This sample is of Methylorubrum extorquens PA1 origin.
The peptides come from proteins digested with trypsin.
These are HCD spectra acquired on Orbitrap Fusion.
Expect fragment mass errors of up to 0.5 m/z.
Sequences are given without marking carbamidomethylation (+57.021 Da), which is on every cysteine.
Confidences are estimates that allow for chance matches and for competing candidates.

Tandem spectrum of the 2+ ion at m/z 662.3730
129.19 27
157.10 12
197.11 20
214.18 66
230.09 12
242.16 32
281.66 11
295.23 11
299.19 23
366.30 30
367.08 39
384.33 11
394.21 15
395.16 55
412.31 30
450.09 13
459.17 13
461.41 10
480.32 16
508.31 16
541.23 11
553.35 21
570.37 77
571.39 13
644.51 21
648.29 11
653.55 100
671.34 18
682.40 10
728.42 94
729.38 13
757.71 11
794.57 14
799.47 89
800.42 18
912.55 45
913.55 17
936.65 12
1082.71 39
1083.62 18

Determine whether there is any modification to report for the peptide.
None to report.

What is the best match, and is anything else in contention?
QIGIIAGTPPSNR [99%]

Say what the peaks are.
653.55 = precursor-H2O++ | 728.42 = y7 | 799.47 = y8 | 570.37 = y5 | 214.18 = a2 | 912.55 = y9 | 1082.71 = y11 | 242.16 = b2 | 412.31 = b4 | 299.19 = b3 | 553.35 = y5-NH3 | 671.34 = y6 | 800.42 = y8 isotope | 1083.62 = y11 isotope | 913.55 = y9 isotope | 508.31 = b5-NH3 | 394.21 = b4-H2O | 571.39 = y5 isotope | 729.38 = y7 isotope | 157.10 = y1-H2O | 384.33 = a4

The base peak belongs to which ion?
mz=653.55; ion=precursor-H2O++; description=the whole peptide after loss of water

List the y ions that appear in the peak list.
y5, y6, y7, y8, y9 and y11.